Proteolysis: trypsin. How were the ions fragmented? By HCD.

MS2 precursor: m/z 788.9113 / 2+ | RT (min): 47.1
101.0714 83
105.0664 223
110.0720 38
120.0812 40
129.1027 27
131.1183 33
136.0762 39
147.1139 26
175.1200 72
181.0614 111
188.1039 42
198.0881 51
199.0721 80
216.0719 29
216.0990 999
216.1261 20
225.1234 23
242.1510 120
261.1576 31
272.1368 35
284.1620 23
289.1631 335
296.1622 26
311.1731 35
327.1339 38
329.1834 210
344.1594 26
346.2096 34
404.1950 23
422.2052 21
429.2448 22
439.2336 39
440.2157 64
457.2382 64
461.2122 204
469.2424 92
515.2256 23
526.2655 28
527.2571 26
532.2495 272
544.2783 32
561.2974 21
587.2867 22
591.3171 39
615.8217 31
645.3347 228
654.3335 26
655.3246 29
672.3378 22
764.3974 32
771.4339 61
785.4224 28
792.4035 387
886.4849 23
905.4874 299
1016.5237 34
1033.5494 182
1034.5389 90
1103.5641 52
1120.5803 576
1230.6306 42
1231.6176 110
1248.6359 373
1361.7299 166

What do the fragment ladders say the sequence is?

The uncharged mass of the precursor at m/z 788.9113 (2+) is 1575.808 Da.

Starting from water plus a proton (19.018), the y series reads from the C-terminus:
y1 175.1200: +156.1022 = R
y2 289.1631: +114.0431 = N
y3 404.1950: +115.0319 = D
y4 461.2122: +57.0172 = G
y5 532.2495: +71.0373 = A
y6 645.3347: +113.0852 = L/I
y7 792.4035: +147.0688 = F
y8 905.4874: +113.0839 = L/I
y9 1033.5494: +128.0620 = Q
y10 1120.5803: +87.0309 = S
y11 1248.6359: +128.0556 = Q
y12 1361.7299: +113.0940 = L/I
Remainder from the last y ion to MH+: 215.09 = a mass that would fit N + T, or Q + S

b ions read from the N-terminal end; the starting point is a proton (1.007):
b2 216.0990: +215.0917 = a mass that would fit N + T, or Q + S
b3 329.1834: +113.0844 = L/I
b4 457.2382: +128.0548 = Q
b5 544.2783: +87.0401 = S
b6 672.3378: +128.0595 = Q
b7 785.4224: +113.0846 = L/I

Result: [215.0917 Da]LQSQLFLAGDNR, incomplete where a mass is shown. L stands for leucine or isoleucine, which have the same mass.

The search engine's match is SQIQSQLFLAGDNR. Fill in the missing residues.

The gap of 215.0917 is SQ, calculated 215.091.
Its calculated mass is 1575.801 Da, and the precursor gives 1575.808.

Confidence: almost certain
What each peak is: 216.10 b2, 1120.58 y10, 792.40 y7, 1248.64 y11, 289.16 y2, 905.49 y8, 532.25 y5, 645.33 y6, 329.18 b3, 461.21 y4, 1033.55 y9, 1361.73 y12, 242.15 internal-QI, 1231.62 y11-NH3, 101.07 immonium Q, 199.07 b2-NH3, 175.12 y1, 440.22 b4-NH3, 457.24 b4, 198.09 b2-H2O, 1230.63 y11-H2O, 188.10 a2, 120.08 immonium F, 439.23 b4-H2O, 272.14 y2-NH3, 311.17 b3-H2O, 1016.52 y9-NH3, 544.28 b5, 615.82 y11-H2O(2+), 526.27 b5-H2O, 785.42 b7, 344.16 internal-QSQ, 404.20 y3, 515.23 y5-NH3, 672.34 b6, 429.24 a4